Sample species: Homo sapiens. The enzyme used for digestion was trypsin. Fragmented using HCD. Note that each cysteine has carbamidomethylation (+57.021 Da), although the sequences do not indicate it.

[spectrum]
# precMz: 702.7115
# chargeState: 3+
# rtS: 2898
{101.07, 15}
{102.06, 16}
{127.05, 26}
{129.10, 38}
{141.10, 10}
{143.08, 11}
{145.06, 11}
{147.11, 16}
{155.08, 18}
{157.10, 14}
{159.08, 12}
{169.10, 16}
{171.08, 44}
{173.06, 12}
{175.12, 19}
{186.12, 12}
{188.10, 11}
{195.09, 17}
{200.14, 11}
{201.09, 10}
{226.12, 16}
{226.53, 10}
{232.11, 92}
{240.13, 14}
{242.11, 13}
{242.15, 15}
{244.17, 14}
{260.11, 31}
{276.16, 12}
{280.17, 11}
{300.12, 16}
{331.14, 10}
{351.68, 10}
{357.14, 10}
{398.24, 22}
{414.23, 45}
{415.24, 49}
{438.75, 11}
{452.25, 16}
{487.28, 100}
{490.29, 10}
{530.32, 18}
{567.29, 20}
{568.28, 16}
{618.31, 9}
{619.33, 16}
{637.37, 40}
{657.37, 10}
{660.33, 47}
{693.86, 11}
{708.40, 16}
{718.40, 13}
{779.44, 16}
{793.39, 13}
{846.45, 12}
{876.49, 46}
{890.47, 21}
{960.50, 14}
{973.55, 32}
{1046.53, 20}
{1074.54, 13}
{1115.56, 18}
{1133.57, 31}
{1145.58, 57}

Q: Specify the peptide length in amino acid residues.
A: Peptide length = 23 residues.

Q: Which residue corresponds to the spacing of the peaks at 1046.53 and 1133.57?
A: Here the gap is 87.04, a match for serine (S) with its residue mass of 87.03.

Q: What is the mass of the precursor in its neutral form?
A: By the relation M = (m/z − 1.00728) × 3, M is 2105.113 Da.

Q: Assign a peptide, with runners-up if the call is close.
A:
- GKGSTHPQPGVSPPAAPAAPGPK (prob. 90%)

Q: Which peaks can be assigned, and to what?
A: {"y1": 147.11, "y2": 244.17, "y4": 398.24, "y7": 637.37, "y8": 708.40, "y9": 779.44, "y10": 876.49, "y10^2": 438.75, "y11": 973.55, "y11^2": 487.28, "y15^2": 657.37, "b2": 186.12, "b6": 568.28, "b8": 793.39, "b11": 1046.53, "b12": 1133.57, "b12^2": 567.29, "y1-H2O": 129.10, "y5-NH3": 452.25, "b2-NH3": 169.10, "b3-NH3": 226.12, "b12-H2O": 1115.56, "internal PAA": 240.13, "Q immonium": 101.07}